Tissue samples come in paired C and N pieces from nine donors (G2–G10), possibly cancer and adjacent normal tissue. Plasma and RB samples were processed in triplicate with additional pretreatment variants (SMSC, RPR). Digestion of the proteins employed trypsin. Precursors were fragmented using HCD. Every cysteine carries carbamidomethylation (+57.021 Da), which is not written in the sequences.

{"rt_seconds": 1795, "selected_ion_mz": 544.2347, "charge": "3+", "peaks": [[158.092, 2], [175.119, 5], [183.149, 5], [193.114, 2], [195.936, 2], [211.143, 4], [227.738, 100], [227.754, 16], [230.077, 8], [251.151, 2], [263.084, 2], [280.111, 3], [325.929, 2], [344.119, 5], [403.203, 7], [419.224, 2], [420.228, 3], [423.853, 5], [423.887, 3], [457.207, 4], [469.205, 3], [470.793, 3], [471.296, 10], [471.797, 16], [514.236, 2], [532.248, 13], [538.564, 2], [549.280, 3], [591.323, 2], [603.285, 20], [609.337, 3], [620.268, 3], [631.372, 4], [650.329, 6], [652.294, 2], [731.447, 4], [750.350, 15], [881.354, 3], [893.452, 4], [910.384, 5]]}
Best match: NDGGIYTCFAENNR (99%)
PTMs: only the fixed ones
Chemical formula: C67H99N21O25S
Monoisotopic mass: 1629.6842 Da
Precursor error: -1.2 ppm
Explained intensity: 30%
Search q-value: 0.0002
Order taken from the database: N1-D2
Ion assignments:
ion	m/z
y1-NH3+	158.092
y1+	175.119
b2+	230.077
b4+	344.119
y3+	403.203
b5+	457.207
y4-H2O+	514.236
y4+	532.248
prec-NH3+++	538.564
y5+	603.285
b6+	620.268
y6+	750.350
b8+	881.354
y7+	910.384